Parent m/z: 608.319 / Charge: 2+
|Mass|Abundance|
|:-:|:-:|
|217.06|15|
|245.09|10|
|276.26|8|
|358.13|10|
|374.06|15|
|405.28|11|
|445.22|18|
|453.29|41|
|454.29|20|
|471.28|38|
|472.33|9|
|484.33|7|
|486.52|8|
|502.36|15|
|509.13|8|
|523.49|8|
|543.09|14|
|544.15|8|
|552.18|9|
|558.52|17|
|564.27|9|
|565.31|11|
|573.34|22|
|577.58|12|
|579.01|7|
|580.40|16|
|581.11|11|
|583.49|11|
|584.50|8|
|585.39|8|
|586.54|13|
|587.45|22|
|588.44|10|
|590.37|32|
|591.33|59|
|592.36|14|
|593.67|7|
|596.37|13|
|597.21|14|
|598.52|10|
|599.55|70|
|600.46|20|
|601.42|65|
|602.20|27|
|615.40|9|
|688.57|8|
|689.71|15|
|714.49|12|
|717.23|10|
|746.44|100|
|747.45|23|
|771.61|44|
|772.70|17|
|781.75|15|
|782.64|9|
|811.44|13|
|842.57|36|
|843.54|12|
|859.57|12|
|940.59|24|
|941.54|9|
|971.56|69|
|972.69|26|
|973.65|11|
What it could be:
1. MIEAGLPVEKE (secure, 99%)
Modified residues: none; Matched intensity: 41%; Bond coverage: 8 of 10; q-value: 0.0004; Order not fixed by the main ion series: P7-V8, K10-E11
Peak labels: [(276.26, "y(2)"), (405.28, "y(3)"), (601.42, "y(5)"), (714.49, "y(6)"), (771.61, "y(7)"), (842.57, "y(8)"), (971.56, "y(9)"), (543.09, "y(10)++"), (245.09, "b(2)"), (445.22, "b(4)"), (502.36, "b(5)"), (615.40, "b(6)"), (811.44, "b(8)"), (940.59, "b(9)"), (484.33, "b(5)-H2O"), (587.45, "a(6)"), (599.55, "precursor-H2O++"), (772.70, "y(7) 13C"), (843.54, "y(8) 13C"), (941.54, "b(9) 13C"), (972.69, "y(9) 13C")]

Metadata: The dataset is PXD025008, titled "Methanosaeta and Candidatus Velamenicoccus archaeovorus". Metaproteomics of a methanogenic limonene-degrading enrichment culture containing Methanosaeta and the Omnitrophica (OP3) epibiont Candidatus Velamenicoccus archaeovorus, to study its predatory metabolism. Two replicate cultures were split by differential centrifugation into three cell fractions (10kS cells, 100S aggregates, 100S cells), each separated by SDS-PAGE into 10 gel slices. Sample details: run type: fraction series; organism: Methanosaeta and Candidatus Velamenicoccus archaeovorus (enrichment culture); material: cells; medium: methanogenic medium with limonene as carbon source; fraction: gel slice 01. Protease for the digest: trypsin. Fragmentation: CID; instrument: LTQ Orbitrap Velos. The fragment scans are low resolution (about ±0.5 m/z).